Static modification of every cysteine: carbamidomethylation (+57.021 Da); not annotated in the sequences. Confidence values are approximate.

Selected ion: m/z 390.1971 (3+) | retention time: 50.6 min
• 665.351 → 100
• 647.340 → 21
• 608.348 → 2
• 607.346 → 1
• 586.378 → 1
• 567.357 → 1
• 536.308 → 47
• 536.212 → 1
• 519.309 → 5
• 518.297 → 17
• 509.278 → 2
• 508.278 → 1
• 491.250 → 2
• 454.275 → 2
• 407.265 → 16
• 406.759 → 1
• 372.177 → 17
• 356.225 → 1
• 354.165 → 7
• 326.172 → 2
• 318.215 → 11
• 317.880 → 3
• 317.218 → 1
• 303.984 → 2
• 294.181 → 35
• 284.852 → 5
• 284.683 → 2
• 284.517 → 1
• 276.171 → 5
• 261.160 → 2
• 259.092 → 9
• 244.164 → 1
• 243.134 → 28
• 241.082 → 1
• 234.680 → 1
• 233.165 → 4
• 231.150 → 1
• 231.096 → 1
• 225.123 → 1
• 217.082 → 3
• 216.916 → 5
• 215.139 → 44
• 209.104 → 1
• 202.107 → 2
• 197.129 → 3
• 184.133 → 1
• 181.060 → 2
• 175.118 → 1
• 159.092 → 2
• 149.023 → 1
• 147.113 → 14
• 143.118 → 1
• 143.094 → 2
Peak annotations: 147.113 y1 +K, 317.218 y3 +AV, 454.275 y4 +H, 567.357 y5 +L, 217.082 a2, 159.092 immonium W
Top candidate: DEGNWLHAVK, 90%
Mods: none
Explained intensity: 5%
Cleavages seen: 4 of 9
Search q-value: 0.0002
Protein: Tetratricopeptide repeat domain 33 (TTC33, A0ABI0P5Q1)
Organism: Bos taurus
Observed mass: 1167.569 Da

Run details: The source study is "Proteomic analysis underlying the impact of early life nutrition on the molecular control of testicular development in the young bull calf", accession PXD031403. Sampled organism(s): Bos taurus. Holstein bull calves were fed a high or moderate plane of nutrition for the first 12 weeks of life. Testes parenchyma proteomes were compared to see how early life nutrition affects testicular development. The sample: material: testes parenchyma. Protease for the digest: trypsin. Instrument = Q Exactive; fragmentation = HCD.